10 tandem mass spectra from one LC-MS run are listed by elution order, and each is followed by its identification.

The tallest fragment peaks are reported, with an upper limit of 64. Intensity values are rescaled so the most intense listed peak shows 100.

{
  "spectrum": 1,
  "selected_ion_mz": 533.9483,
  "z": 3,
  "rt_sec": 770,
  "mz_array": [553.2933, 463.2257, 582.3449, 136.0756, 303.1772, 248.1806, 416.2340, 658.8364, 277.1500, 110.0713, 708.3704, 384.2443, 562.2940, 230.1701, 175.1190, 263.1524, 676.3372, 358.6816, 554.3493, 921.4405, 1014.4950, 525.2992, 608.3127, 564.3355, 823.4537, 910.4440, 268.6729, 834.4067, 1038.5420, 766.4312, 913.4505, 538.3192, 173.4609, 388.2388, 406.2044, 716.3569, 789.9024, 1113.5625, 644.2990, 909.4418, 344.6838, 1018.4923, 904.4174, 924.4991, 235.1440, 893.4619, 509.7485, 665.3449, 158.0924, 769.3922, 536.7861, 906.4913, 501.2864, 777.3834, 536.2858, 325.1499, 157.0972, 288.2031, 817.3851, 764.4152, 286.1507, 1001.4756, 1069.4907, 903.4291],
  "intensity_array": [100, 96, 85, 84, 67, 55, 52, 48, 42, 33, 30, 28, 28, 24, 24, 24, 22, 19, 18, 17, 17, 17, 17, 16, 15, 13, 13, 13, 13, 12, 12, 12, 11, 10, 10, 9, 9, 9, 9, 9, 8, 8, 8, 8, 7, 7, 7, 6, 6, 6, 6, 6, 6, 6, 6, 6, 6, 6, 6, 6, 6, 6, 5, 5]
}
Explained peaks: 158.0924 is y1-NH3 | 175.1190 is y1 | 230.1701 is tag ion | 384.2443 is b2 | 406.2044 is y4 | 463.2257 is y5 | 509.7485 is y11²⁺ | 554.3493 is a4 | 562.2940 is y6 | 564.3355 is b4-H2O | 582.3449 is b4 | 676.3372 is y7 | 766.4312 is b6 | 777.3834 is y8 | 817.3851 is y9-NH3 | 823.4537 is b7 | 834.4067 is y9 | 903.4291 is y10-H2O | 904.4174 is y10-NH3 | 906.4913 is b8-H2O | 921.4405 is y10 | 924.4991 is b8 | 1018.4923 is y11 | 1038.5420 is b9
Candidate peptides:
* (+229.16)-PGPTPSGTNVGSSGR | 0.99
Modified residues: a TMT 6/10/11-plex tag on the N-terminus
Error: +1.0 ppm
Cleavages seen: 10 of 14
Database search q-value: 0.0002
Taxon: Homo sapiens
Precursor neutral mass: 1598.823 Da

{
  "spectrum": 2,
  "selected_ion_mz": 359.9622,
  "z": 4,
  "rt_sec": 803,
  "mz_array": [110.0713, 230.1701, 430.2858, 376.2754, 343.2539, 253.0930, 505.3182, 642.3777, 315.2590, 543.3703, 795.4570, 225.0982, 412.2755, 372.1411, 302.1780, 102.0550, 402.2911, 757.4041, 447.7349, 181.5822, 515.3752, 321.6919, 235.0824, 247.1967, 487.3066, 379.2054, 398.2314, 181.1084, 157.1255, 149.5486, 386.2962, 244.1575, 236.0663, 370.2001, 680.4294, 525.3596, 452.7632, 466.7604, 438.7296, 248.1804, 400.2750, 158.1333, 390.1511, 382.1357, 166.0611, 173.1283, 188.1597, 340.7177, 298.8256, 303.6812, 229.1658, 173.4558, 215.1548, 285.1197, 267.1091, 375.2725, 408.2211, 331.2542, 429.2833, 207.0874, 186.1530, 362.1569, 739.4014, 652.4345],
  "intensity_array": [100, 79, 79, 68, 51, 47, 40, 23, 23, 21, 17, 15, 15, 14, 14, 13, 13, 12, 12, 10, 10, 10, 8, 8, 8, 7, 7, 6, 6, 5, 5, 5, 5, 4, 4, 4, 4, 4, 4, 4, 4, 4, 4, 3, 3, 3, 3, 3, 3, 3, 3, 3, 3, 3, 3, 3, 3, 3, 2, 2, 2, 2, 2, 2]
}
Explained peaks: 102.0550 is Imm-E | 110.0713 is Imm-H | 225.0982 is internal HD-CO | 230.1701 is tag ion | 244.1575 is y2-H2O²⁺ | 253.0930 is internal HD | 267.1091 is internal HE | 298.8256 is y5³⁺ | 315.2590 is a1 | 321.6919 is y3²⁺ | 340.7177 is b4²⁺ | 343.2539 is b1 | 370.2001 is y4-H2O²⁺ | 376.2754 is y1 | 379.2054 is y4²⁺ | 382.1357 is internal DHE | 390.1511 is internal HDH | 398.2314 is b5²⁺ | 402.2911 is a2 | 412.2755 is b2-H2O | 430.2858 is b2 | 438.7296 is y5-H2O²⁺ | 447.7349 is y5²⁺ | 466.7604 is b6²⁺ | 487.3066 is y2-H2O | 505.3182 is y2 | 515.3752 is a3 | 525.3596 is b3-H2O | 543.3703 is b3 | 642.3777 is y3 | 652.4345 is a4 | 680.4294 is b4 | 757.4041 is y4 | 795.4570 is b5
Candidate peptides:
* (+229.16)-ISIHDHEK(+229.16) | 0.99
Modified residues: a TMT 6/10/11-plex tag on the N-terminus and a TMT 6/10/11-plex tag on K8
Error: +0.5 ppm
Cleavages seen: 7 of 7
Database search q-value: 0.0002
Taxon: Homo sapiens
Precursor neutral mass: 1435.820 Da

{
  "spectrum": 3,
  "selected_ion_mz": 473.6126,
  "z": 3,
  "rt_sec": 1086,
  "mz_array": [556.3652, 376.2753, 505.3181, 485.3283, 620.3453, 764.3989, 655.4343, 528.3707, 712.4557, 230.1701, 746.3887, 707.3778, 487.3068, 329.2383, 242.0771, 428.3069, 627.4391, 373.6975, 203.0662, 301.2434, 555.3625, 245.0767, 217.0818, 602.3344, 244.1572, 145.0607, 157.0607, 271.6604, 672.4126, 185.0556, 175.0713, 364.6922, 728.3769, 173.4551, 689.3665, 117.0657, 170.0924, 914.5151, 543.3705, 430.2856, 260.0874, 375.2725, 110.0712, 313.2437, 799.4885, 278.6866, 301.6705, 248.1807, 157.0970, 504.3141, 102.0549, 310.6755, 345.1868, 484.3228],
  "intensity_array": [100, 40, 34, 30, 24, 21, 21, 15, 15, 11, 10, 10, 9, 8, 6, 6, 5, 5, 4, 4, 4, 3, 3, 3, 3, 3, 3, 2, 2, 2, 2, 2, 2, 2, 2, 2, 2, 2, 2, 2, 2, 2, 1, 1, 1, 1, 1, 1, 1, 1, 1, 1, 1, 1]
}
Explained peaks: 102.0549 is Imm-E | 117.0657 is internal GS-CO | 145.0607 is internal GS | 157.0970 is internal VG | 175.0713 is internal SD-CO | 185.0556 is internal SD-H2O | 203.0662 is internal SD | 217.0818 is internal DE-CO | 230.1701 is tag ion | 242.0771 is internal GSD-H2O | 244.1572 is y2-H2O²⁺ | 245.0767 is internal DE | 260.0874 is internal GSD | 301.2434 is a1 | 301.6705 is y3-H2O²⁺ | 310.6755 is y3²⁺ | 329.2383 is b1 | 345.1868 is y4-H2O²⁺ | 373.6975 is y5-H2O²⁺ | 376.2753 is y1 | 428.3069 is b2 | 485.3283 is b3 | 487.3068 is y2-H2O | 505.3181 is y2 | 528.3707 is a4 | 556.3652 is b4 | 602.3344 is y3-H2O | 620.3453 is y3 | 627.4391 is a5 | 655.4343 is b5 | 689.3665 is y4-H2O | 707.3778 is y4 | 712.4557 is b6 | 746.3887 is y5-H2O | 764.3989 is y5 | 799.4885 is b7 | 914.5151 is b8
Candidate peptides:
* (+229.16)-VVGAVGSDEK(+229.16) | 0.99
Modified residues: a TMT 6/10/11-plex tag on the N-terminus and a TMT 6/10/11-plex tag on K10
Error: -1.6 ppm
Cleavages seen: 9 of 9
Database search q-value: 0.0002
Taxon: Homo sapiens
Precursor neutral mass: 1417.816 Da

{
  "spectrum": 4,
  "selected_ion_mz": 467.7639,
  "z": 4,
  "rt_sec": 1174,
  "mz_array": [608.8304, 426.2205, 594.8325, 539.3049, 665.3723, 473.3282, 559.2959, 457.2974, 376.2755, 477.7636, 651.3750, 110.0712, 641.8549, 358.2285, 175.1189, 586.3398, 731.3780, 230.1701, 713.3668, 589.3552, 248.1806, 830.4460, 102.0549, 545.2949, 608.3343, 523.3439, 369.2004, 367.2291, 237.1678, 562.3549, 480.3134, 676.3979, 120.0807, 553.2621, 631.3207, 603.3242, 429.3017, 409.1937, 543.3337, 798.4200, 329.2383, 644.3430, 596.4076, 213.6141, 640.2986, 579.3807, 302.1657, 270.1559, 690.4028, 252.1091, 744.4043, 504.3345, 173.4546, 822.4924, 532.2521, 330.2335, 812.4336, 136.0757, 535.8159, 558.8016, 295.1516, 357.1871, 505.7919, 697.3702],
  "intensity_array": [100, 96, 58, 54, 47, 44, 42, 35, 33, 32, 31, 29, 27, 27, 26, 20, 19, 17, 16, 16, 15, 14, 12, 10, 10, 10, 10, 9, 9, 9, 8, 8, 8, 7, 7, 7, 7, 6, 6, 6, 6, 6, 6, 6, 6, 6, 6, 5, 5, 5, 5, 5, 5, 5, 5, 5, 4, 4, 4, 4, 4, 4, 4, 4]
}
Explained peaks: 102.0549 is Imm-E | 110.0712 is Imm-H | 136.0757 is Imm-Y | 175.1189 is y1 | 213.6141 is y4²⁺ | 230.1701 is tag ion | 252.1091 is internal GGH | 270.1559 is y5²⁺ | 295.1516 is y2-NH3 | 330.2335 is a2 | 358.2285 is b2 | 369.2004 is y3 | 409.1937 is y4-NH3 | 426.2205 is y4 | 429.3017 is a3 | 457.2974 is b3 | 477.7636 is b7²⁺ | 532.2521 is internal PDRY | 535.8159 is y9²⁺ | 539.3049 is y5 | 559.2959 is b8²⁺ | 586.3398 is b4 | 608.8304 is b9²⁺ | 631.3207 is internal PDRYV | 641.8549 is y11²⁺ | 665.3723 is b10²⁺ | 697.3702 is y12-H2O²⁺ | 744.4043 is internal PDRYVI | 798.4200 is b6
Candidate peptides:
* (+229.16)-GAVEPDRYVILGGHR | 0.99
Modified residues: a TMT 6/10/11-plex tag on the N-terminus
Error: -0.1 ppm
Cleavages seen: 11 of 14
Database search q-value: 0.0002
Precursor neutral mass: 1867.026 Da

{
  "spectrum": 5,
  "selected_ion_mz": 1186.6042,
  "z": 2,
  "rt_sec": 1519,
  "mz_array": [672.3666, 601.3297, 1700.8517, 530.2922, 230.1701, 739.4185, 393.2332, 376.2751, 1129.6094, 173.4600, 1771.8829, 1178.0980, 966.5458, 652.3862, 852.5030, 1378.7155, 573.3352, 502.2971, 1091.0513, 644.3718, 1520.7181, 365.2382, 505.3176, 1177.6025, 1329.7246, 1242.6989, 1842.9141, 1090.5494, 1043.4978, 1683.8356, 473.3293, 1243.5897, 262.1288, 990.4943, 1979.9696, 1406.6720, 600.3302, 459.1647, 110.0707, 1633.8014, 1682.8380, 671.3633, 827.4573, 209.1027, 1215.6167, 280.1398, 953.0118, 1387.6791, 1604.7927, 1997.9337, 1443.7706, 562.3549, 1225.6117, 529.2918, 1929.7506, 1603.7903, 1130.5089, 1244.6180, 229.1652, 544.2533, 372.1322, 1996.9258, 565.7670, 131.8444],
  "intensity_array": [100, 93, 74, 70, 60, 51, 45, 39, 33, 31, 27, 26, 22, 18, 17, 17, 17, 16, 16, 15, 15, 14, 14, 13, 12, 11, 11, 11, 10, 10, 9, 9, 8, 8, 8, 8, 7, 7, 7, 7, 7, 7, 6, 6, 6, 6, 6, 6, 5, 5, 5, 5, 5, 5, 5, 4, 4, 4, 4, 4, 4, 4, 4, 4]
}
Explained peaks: 110.0707 is Imm-H | 209.1027 is internal HA | 230.1701 is tag ion | 280.1398 is internal HAA | 365.2382 is a1 | 372.1322 is internal PC(+57.02)N | 376.2751 is y1 | 393.2332 is b1 | 459.1647 is internal PC(+57.02)NS | 502.2971 is a2 | 505.3176 is y2 | 530.2922 is b2 | 565.7670 is b8²⁺ | 573.3352 is a3 | 601.3297 is b3 | 644.3718 is a4 | 652.3862 is y3 | 672.3666 is b4 | 739.4185 is y4 | 852.5030 is y5 | 966.5458 is y6 | 990.4943 is y15²⁺ | 1043.4978 is b7 | 1129.6094 is y7 | 1177.6025 is p-H2O²⁺ | 1178.0980 is p-NH3²⁺ | 1242.6989 is y8 | 1329.7246 is y9 | 1406.6720 is b10 | 1443.7706 is y10 | 1520.7181 is b11 | 1603.7903 is y11 | 1604.7927 is y11 iso1 | 1633.8014 is b12 | 1682.8380 is y12-H2O | 1683.8356 is y12-NH3 | 1700.8517 is y12 | 1771.8829 is y13 | 1842.9141 is y14 | 1979.9696 is y15 | 1996.9258 is b15 | 1997.9337 is b15 iso1
Candidate peptides:
* (+229.16)-YHAAPC(+57.02)NSIYNISFEK(+229.16) | 0.99
Modified residues: a TMT 6/10/11-plex tag on the N-terminus, carbamidomethylation on C6 and a TMT 6/10/11-plex tag on K16
Error: -4.1 ppm
Cleavages seen: 15 of 15
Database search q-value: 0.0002
Taxon: Homo sapiens
Precursor neutral mass: 2371.194 Da

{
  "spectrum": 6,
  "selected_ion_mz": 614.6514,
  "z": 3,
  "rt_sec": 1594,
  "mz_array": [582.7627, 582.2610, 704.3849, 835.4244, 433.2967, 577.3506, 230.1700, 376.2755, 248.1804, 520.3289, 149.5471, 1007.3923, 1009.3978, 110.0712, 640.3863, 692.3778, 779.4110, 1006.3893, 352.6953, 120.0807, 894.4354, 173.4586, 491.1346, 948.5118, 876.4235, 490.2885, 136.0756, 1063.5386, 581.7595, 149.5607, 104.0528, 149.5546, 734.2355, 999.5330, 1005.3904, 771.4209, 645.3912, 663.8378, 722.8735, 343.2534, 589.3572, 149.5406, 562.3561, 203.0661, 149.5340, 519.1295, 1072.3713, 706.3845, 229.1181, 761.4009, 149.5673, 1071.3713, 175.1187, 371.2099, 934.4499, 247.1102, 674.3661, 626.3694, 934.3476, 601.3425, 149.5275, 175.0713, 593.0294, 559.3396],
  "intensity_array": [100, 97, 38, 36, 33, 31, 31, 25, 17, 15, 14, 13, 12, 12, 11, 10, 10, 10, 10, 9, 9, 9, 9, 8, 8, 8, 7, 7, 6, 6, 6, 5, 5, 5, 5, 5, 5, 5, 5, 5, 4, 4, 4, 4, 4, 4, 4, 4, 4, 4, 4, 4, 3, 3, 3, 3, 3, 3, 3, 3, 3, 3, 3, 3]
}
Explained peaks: 104.0528 is Imm-M | 230.1700 is tag ion | 343.2534 is b1 | 376.2755 is y1 | 433.2967 is y2 | 490.2885 is b2 | 520.3289 is y3 | 559.3396 is y4-H2O | 577.3506 is y4 | 589.3572 is b3 | 640.3863 is b4-CH4SO | 674.3661 is y5-H2O | 692.3778 is y5 | 704.3849 is b4 | 761.4009 is y6-H2O | 779.4110 is y6 | 835.4244 is b5 | 876.4235 is y7-H2O | 894.4354 is y7 | 948.5118 is b6 | 999.5330 is b7-CH4SO | 1063.5386 is b7
Candidate peptides:
* (+229.16)-IM(+15.99)VDMLDSDGSGK(+229.16) | 0.99
Modified residues: a TMT 6/10/11-plex tag on the N-terminus, oxidation on M2 and a TMT 6/10/11-plex tag on K13
Error: +0.4 ppm
Cleavages seen: 12 of 12
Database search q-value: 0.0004
Taxon: Homo sapiens
Precursor neutral mass: 1840.932 Da

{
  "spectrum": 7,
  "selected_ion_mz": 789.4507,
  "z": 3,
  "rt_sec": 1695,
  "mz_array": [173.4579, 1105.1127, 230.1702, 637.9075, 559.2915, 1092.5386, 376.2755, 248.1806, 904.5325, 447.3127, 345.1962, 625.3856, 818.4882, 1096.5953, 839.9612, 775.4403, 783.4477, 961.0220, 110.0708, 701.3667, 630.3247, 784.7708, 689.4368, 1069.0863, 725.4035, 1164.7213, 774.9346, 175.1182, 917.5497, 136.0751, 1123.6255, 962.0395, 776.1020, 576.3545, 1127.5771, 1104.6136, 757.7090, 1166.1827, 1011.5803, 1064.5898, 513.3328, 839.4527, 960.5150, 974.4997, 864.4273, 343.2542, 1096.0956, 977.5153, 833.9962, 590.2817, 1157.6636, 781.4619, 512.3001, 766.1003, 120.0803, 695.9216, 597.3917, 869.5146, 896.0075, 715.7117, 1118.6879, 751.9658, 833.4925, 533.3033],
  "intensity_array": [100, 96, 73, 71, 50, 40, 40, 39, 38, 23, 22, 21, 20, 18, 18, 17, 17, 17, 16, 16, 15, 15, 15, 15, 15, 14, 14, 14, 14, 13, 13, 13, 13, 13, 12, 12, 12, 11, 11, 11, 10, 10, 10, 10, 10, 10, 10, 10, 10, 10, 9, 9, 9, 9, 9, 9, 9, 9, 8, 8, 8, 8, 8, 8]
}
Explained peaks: 120.0803 is Imm-F | 230.1702 is tag ion | 345.1962 is b1 | 376.2755 is y1 | 447.3127 is y2 | 559.2915 is b3 | 630.3247 is b4 | 701.3667 is b5 | 783.4477 is p-H2O³⁺ | 833.4925 is y10²⁺ | 833.9962 is y10²⁺ iso1 | 839.9612 is b11²⁺ | 896.0075 is y12-NH3²⁺ | 904.5325 is y12²⁺ | 960.5150 is b13²⁺ | 961.0220 is b13²⁺ iso1 | 962.0395 is y13²⁺ | 1011.5803 is y14²⁺
Candidate peptides:
* (+229.16)-DVDAAFMNK(+229.16)VELQAK(+229.16) | 0.99
Modified residues: a TMT 6/10/11-plex tag on the N-terminus, a TMT 6/10/11-plex tag on K9 and a TMT 6/10/11-plex tag on K15
Error: +0.8 ppm
Cleavages seen: 8 of 14
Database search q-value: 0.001
Taxon: Homo sapiens
Precursor neutral mass: 2365.330 Da

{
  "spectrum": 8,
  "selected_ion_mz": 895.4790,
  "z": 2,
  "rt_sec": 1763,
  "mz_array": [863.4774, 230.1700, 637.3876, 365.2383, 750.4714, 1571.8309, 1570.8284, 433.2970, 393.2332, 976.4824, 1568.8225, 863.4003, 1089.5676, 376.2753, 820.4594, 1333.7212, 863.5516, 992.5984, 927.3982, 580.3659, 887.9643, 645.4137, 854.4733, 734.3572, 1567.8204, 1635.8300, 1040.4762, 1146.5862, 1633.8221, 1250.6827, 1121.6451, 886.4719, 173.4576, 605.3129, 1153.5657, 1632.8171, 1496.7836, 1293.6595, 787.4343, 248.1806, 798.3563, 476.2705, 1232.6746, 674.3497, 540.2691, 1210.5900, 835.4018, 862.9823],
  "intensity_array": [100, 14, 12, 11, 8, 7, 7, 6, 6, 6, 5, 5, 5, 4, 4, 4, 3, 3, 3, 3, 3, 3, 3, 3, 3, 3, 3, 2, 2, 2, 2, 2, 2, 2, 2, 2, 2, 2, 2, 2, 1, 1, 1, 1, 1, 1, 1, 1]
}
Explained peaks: 230.1700 is tag ion | 365.2383 is a1 | 376.2753 is y1 | 393.2332 is b1 | 433.2970 is y2 | 476.2705 is b2-CH4SO | 540.2691 is b2 | 580.3659 is y3 | 605.3129 is b3-CH4SO | 637.3876 is y4 | 734.3572 is b4-CH4SO | 750.4714 is y5 | 798.3563 is b4 | 863.4003 is b5-CH4SO | 863.4774 is p-CH4SO²⁺ | 863.5516 is y6 | 886.4719 is p-H2O²⁺ | 927.3982 is b5 | 976.4824 is b6-CH4SO | 992.5984 is y7 | 1040.4762 is b6 | 1089.5676 is b7-CH4SO | 1121.6451 is y8 | 1146.5862 is b8-CH4SO | 1153.5657 is b7 | 1210.5900 is b8 | 1232.6746 is y9-H2O | 1250.6827 is y9 | 1293.6595 is b9-CH4SO | 1333.7212 is y10-CH4SO
Candidate peptides:
* (+229.16)-YM(+15.99)EEEILGFGK(+229.16) | 0.99
Modified residues: a TMT 6/10/11-plex tag on the N-terminus, oxidation on M2 and a TMT 6/10/11-plex tag on K11
Error: +3.4 ppm
Cleavages seen: 10 of 10
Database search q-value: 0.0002
Taxon: Homo sapiens
Precursor neutral mass: 1788.943 Da

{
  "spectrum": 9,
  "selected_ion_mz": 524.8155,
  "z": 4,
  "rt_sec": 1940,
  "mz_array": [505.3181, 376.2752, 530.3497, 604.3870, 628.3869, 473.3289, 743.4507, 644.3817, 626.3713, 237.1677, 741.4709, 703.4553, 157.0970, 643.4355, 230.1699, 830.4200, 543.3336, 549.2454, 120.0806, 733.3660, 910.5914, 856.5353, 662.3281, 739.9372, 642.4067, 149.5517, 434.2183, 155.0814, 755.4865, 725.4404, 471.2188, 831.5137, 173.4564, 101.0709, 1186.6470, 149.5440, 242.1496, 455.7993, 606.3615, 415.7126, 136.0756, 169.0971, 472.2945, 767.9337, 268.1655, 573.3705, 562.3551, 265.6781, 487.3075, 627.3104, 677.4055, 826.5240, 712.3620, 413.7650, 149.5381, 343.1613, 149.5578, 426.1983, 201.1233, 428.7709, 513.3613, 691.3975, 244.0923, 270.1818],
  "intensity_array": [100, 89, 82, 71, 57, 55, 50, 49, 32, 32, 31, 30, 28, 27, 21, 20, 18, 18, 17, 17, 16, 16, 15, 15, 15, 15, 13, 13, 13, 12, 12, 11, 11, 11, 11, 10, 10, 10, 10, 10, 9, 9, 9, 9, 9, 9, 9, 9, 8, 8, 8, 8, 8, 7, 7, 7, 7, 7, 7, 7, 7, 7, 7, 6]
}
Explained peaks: 101.0709 is Imm-Q | 155.0814 is internal PG | 201.1233 is internal TV | 230.1699 is tag ion | 237.1677 is y2²⁺ | 244.0923 is internal DQ | 265.6781 is y3²⁺ | 268.1655 is internal PGL | 376.2752 is y1 | 455.7993 is y7²⁺ | 472.2945 is b2 | 473.3289 is y2 | 530.3497 is y3 | 543.3336 is b3 | 626.3713 is b4-H2O | 643.4355 is y4 | 644.3817 is b4 | 677.4055 is y11²⁺ | 725.4404 is b5-H2O | 743.4507 is b5 | 856.5353 is b6 | 910.5914 is y7 | 1186.6470 is b9
Candidate peptides:
* (+229.16)-ELATVLSDQPGLLGPK(+229.16) | 0.99
Modified residues: a TMT 6/10/11-plex tag on the N-terminus and a TMT 6/10/11-plex tag on K16
Error: +1.6 ppm
Cleavages seen: 10 of 15
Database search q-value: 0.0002
Taxon: Homo sapiens
Precursor neutral mass: 2095.233 Da
Probable co-eluting peptide: (+229.16)-LVEALAAATEK(+229.16), 3+, precursor 525.33. Ions: 505.3181 is y2 | 606.3615 is y3 | 642.4067 is b4 | 755.4865 is b5 | 826.5240 is b6

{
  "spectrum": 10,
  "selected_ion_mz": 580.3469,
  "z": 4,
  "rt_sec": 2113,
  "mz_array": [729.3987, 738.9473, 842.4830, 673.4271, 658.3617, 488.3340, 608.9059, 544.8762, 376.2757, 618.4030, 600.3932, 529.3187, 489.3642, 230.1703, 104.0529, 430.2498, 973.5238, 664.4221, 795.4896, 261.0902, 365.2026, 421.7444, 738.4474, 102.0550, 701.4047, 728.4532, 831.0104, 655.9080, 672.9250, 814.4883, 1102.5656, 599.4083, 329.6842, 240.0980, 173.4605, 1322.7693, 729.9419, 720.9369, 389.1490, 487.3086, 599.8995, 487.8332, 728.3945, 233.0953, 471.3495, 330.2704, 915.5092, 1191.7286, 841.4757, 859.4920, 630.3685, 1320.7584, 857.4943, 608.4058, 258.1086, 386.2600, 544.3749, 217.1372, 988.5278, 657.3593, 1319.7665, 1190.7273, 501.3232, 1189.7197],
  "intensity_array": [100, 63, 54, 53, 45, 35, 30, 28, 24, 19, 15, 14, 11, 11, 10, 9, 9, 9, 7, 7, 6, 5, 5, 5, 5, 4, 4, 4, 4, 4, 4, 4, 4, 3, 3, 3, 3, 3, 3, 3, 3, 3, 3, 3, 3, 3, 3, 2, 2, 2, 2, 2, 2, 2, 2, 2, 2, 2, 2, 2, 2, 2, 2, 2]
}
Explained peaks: 102.0550 is Imm-E | 104.0529 is Imm-M | 230.1703 is tag ion | 233.0953 is internal ME-CO | 240.0980 is internal EQ-H2O | 258.1086 is internal EQ | 261.0902 is internal ME | 376.2757 is y1 | 389.1490 is internal MEQ | 430.2498 is b2 | 471.3495 is y2-H2O | 487.3086 is internal K(+229.16)E | 488.3340 is y4²⁺ | 489.3642 is y2 | 501.3232 is a3 | 529.3187 is b3 | 544.8762 is y5²⁺ | 599.4083 is internal QLK(+229.16) | 599.8995 is y6-H2O²⁺ | 600.3932 is y3-H2O | 608.9059 is y6²⁺ | 618.4030 is y3 | 630.3685 is a4 | 658.3617 is b4 | 664.4221 is y7-H2O²⁺ | 673.4271 is y7²⁺ | 701.4047 is a5 | 728.4532 is internal EQLK(+229.16) | 729.3987 is b5 | 729.9419 is y8-H2O²⁺ | 738.9473 is y8²⁺ | 795.4896 is y9²⁺ | 814.4883 is a6 | 831.0104 is y10²⁺ | 842.4830 is b6 | 915.5092 is b12²⁺ | 973.5238 is b7 | 1102.5656 is b8
Candidate peptides:
* (+229.16)-AEVEAIMEQLK(+229.16)ELK(+229.16) | 0.99
Modified residues: a TMT 6/10/11-plex tag on the N-terminus, a TMT 6/10/11-plex tag on K11 and a TMT 6/10/11-plex tag on K14
Error: +2.1 ppm
Cleavages seen: 12 of 13
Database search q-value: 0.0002
Taxon: Homo sapiens
Precursor neutral mass: 2317.358 Da

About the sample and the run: Taxon: Homo sapiens. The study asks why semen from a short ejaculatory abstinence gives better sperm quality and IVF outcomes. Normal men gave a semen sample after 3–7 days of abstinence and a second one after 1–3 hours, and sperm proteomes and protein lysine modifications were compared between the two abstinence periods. The sample: material: sperm from semen; clinical group: normal. The digesting enzyme was trypsin. The peptide ions were fragmented by HCD; the mass spectrometer was Orbitrap Fusion.